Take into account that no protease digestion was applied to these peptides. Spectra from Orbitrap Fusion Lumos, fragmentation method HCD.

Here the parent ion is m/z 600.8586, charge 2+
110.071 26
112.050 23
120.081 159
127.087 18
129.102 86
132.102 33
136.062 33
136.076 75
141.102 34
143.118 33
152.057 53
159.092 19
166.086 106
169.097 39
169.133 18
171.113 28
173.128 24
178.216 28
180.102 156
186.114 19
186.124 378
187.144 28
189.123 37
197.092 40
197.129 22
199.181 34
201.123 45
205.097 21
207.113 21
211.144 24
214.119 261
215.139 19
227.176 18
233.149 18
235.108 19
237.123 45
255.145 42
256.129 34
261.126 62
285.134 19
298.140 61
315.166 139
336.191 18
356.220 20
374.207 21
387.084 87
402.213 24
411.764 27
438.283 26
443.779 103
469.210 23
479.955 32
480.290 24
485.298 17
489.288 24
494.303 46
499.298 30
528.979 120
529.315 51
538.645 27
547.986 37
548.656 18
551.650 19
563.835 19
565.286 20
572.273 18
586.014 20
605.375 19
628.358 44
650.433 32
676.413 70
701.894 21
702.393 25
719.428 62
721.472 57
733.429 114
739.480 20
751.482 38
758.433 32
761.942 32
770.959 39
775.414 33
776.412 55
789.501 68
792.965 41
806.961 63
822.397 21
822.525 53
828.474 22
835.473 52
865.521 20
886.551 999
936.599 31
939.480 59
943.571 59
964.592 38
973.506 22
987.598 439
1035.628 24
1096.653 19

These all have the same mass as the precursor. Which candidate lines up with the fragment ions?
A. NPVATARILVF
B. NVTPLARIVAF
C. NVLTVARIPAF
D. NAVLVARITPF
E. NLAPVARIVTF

NVTPLARIVAF, choice B.

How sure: 99%
Fragment annotation:
ion	m/z
imm. F	120.081
int(VA-CO)	143.118
y1	166.086
int(VA)	171.113
int(VT-CO)	173.128
a2	186.124
b2-NH3	197.092
int(VT)	201.123
int(PL)	211.144
b2	214.119
y2	237.123
b3-NH3	298.140
b3	315.166
y3	336.191
int(PLAR)	438.283
y8(2+)	443.779
y9-H2O(2+)	485.298
y9(2+)	494.303
y5	605.375
int(PLARIV)	650.433
y6	676.413
y7	789.501
b8	865.521
y8	886.551
a9	936.599
b9	964.592
y9	987.598
b10	1035.628